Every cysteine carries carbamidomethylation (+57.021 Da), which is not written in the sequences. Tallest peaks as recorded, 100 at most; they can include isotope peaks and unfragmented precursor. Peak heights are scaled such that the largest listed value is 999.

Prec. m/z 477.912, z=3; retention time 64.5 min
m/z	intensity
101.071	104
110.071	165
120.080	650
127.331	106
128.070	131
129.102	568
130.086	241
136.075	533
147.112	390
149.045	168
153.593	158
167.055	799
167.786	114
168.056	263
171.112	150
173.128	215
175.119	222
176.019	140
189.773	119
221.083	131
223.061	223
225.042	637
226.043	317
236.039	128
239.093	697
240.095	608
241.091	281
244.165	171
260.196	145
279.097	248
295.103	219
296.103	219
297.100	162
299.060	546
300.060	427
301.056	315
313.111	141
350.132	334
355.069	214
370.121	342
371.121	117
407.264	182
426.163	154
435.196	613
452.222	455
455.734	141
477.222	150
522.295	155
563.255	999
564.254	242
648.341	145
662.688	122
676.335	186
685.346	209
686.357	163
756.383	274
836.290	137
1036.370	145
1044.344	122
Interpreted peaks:
y1: 147.112
y2: 260.196
y3: 407.264
y4: 522.295
y5: 685.346
y6: 756.383
b3: 435.196
b4: 563.255
b5: 676.335
y1-18: 129.102
y1-17: 130.086
a5: 648.341
internal AYD: 350.132
internal YDF: 426.163
imm(Q): 101.071
imm(F): 120.080
imm(Y): 136.075
b4 isotope: 564.254
Leading candidate: RYDQLAYDFIK
Match confidence: high, 99%
Other candidates: nothing close
Elemental formula: C67H98N16O19
Intensity explained: 37%
Cleavages seen: 8 of 10
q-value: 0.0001
Source protein: Cytochrome ubiquinol oxidase subunit I (NITMOv2_3643, A0A0K2GGF2)
Residues: 127-137
Observed mass: 1430.714 Da

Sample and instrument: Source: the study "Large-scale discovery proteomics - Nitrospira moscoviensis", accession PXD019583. The sample under study is from Nitrospira moscoviensis. Peptides were produced with trypsin as the protease. Instrument used: Q Exactive.